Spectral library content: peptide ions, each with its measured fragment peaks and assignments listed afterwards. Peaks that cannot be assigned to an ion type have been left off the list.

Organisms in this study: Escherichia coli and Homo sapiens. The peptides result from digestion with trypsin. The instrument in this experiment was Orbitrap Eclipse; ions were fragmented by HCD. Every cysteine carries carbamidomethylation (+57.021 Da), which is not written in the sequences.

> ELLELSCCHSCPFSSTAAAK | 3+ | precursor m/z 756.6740
120.081:23% Imm-F;129.102:51% y1-18;
147.113:31% y1;201.123:17% y2-17;
215.139:100% a2;218.150:17% y2;
225.124:14% b2-18;243.134:96% b2;
289.187:13% y3;338.208:27% b3-18;
356.219:13% b3;467.251:17% b4-18;
545.161:12% internal-SCCH;548.305:11% y6;
635.338:13% y7;792.325:21% y14^2;
835.842:55% y15^2;879.459:42% y9;
892.384:58% y16^2;947.901:23% y17-18^2;
956.905:44% y17^2;1013.448:45% y18^2;
1039.491:16% y10;1126.523:25% y11;
1263.572:12% y12
Assignment confidence: 0.99